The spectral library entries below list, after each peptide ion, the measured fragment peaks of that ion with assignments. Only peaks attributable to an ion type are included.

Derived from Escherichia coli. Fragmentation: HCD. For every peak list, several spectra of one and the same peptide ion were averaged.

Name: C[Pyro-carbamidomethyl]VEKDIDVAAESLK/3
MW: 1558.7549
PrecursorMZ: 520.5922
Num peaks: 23
115.087 95 internal AA-CO
129.102 522 y1-H2O
130.086 115 y1-NH3
143.081 111 internal AA
147.113 242 y1
173.128 115 internal SL-CO
201.087 91 internal AE
201.123 109 internal SL
215.085 266 a2
260.197 120 y2
288.117 101 internal AES
347.229 277 y3
458.263 117 y4-H2O
476.272 263 y4
547.309 781 y5
597.234 111 b5-H2O
615.244 463 b5
618.346 999 y6
717.414 163 y7
728.327 220 b6
832.447 108 y8
843.354 960 b7
942.421 125 b8
How sure: 99%

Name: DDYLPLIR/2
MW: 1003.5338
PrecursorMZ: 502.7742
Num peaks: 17
70.066 112 Imm-P
86.097 331 Imm-L/I
88.040 31 a1
136.076 999 Imm-Y
175.119 139 y1
203.066 83 a2
231.061 140 b2
249.673 29 y4 2+
271.177 31 y2-NH3
288.203 24 y2
366.129 23 a3
394.125 112 b3
401.287 20 y3
481.314 47 y4-NH3
498.340 719 y4
611.425 150 y5
774.488 78 y6
How sure: 99%

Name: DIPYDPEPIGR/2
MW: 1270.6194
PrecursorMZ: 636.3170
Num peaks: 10
136.076 289 Imm-Y
175.119 248 y1
201.123 532 a2
229.118 437 b2
442.277 170 y4
571.321 143 y5
668.372 999 y6
783.399 255 y7
946.461 138 y8
1043.515 105 y9
How sure: 99%

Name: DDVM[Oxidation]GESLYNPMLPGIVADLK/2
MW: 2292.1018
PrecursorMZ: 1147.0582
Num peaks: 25
129.103 212 y1-H2O
130.087 122 y1-NH3
136.076 200 Imm-Y
147.113 267 y1
155.082 192 internal PG
201.124 132 internal SL
205.064 200 internal M[Oxidation]G
211.145 101 internal LP
212.103 190 internal NP
229.100 139 internal PM
231.061 135 b2
260.197 257 y2
286.140 119 internal VAD
302.135 132 a3
330.130 393 b3
334.107 245 internal M[Oxidation]GE
367.234 204 internal PGIV
375.225 125 y3
438.272 133 internal PGIVA
446.262 239 y4
477.165 190 b4
545.330 229 y5
812.488 999 y8
925.578 125 y9
1153.666 269 y11
How sure: 98%